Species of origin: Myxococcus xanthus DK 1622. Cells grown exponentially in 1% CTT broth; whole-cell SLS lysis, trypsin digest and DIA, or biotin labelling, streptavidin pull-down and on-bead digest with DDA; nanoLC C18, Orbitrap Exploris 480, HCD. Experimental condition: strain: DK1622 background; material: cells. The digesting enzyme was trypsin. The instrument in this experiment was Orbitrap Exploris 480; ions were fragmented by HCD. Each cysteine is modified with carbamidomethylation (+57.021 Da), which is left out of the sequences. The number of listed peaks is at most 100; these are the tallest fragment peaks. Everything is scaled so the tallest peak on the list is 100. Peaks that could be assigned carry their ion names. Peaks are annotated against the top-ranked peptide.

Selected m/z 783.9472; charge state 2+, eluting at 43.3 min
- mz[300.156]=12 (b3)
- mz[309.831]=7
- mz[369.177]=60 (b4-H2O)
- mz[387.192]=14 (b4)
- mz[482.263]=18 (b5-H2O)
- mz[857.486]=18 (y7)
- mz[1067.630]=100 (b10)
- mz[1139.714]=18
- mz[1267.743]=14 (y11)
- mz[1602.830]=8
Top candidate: DAISIPIPFIDIPR (high)
PTMs: none; Calculated monoisotopic mass: 1565.8817 Da; Error: -1.2 ppm; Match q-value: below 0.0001; Protein's organism: Myxococcus xanthus; Order not shown by the fragments: D1-I3, I5-I7, P8-I10, D11-R14